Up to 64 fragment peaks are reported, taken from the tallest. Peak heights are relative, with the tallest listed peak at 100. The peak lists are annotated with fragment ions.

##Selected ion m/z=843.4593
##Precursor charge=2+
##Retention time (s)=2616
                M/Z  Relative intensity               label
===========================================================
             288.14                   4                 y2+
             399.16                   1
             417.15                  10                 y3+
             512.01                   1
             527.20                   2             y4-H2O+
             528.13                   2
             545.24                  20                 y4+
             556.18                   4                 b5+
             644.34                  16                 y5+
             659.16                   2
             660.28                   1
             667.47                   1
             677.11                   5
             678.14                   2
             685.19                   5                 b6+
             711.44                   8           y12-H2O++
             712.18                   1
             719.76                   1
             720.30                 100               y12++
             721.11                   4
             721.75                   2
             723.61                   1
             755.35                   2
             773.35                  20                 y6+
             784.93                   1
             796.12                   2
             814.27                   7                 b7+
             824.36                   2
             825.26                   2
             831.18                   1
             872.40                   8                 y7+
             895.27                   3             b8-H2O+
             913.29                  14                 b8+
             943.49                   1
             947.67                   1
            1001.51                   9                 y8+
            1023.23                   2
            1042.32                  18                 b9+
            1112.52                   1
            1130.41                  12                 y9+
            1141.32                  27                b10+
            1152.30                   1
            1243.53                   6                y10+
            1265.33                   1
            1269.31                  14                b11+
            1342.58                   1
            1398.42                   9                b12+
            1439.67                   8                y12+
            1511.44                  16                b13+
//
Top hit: FVPVLEEVEVQELR (0.99)
Modified residues: none | Theoretical neutral mass: 1684.9036 Da | Backbone bonds with an ion: 11 of 13 | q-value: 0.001 | From protein: SufB domain protein (sufB2, Q9HRV5) | Protein positions: 379-392 | Organism: Halobacterium salinarum

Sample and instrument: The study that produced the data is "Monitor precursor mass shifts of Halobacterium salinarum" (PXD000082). Organisms in this study: Halobacterium salinarum and Homo sapiens. Peptides were generated by digestion with trypsin. The measurements used LTQ Orbitrap as the mass spectrometer and CID for fragmentation. Expect fragment mass errors of up to 0.5 m/z.